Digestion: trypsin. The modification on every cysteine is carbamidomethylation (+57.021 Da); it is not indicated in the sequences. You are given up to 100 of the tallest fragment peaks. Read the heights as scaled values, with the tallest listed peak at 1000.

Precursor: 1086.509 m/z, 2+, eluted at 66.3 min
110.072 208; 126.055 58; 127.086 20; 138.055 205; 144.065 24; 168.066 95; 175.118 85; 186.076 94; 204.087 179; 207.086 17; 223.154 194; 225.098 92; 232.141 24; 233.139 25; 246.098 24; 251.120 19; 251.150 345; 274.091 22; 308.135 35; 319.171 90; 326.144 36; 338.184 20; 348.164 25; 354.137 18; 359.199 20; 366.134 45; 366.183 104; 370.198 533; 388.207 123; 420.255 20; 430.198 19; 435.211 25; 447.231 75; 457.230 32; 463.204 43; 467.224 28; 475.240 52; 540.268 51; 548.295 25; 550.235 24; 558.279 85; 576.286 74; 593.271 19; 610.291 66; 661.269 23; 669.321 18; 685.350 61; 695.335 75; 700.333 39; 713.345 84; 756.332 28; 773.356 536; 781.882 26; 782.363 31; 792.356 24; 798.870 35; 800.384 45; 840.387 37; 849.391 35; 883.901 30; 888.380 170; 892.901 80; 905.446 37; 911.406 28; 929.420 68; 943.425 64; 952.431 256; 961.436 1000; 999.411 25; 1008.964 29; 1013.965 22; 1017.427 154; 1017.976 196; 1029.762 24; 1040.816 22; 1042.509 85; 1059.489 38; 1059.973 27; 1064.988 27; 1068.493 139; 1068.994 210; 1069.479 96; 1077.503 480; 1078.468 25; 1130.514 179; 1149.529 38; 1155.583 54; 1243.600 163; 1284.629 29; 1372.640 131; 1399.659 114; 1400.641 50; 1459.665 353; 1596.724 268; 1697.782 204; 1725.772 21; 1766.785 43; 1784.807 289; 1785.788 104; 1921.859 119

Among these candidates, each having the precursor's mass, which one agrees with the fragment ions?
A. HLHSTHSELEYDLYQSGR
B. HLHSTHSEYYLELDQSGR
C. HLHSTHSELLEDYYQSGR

C, HLHSTHSELLEDYYQSGR.

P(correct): 99%
Assignments: 961.436 -> y_16^2, 773.356 -> y_6, 370.198 -> b_3-H2O, 1077.503 -> p-H2O^2, 1459.665 -> y_12, 251.150 -> b_2, 1784.807 -> y_15, 1596.724 -> y_13, 952.431 -> y_16-H2O^2, 110.072 -> imm(H), 1697.782 -> y_14, 1017.976 -> y_17^2, 223.154 -> a_2, 1130.514 -> y_9, 888.380 -> y_7, 1243.600 -> y_10, 1017.427 -> y_8, 1372.640 -> y_11, 388.207 -> b_3, 1921.859 -> y_16, 1399.659 -> b_12, 225.098 -> internal HS, 319.171 -> y_3, 175.118 -> y_1, 558.279 -> b_5-H2O, 1042.509 -> b_9, 713.345 -> b_6, 892.901 -> y_15^2, 447.231 -> y_4, 695.335 -> b_6-H2O, 576.286 -> b_5, 929.420 -> b_8, 610.291 -> y_5, 685.350 -> a_6, 1155.583 -> b_10, 475.240 -> b_4, 800.384 -> b_7, 1766.785 -> y_15-H2O, 463.204 -> internal HSTH, 700.333 -> b_12^2, 840.387 -> y_14-H2O^2, 326.144 -> internal HST, 798.870 -> y_13^2, 308.135 -> internal HST-H2O, 849.391 -> y_14^2, 457.230 -> b_4-H2O, 782.363 -> b_7-H2O, 883.901 -> y_15-H2O^2, 1284.629 -> b_11, 1008.964 -> y_17-H2O^2, 911.406 -> b_8-H2O, 756.332 -> y_6-NH3, 467.224 -> internal HSEL, 548.295 -> a_5, 999.411 -> y_8-H2O, 233.139 -> b_2-H2O, 232.141 -> y_2, 1725.772 -> b_14, 338.184 -> internal LHS, 430.198 -> y_4-NH3, 593.271 -> y_5-NH3, 354.137 -> internal HSE, 207.086 -> internal HS-H2O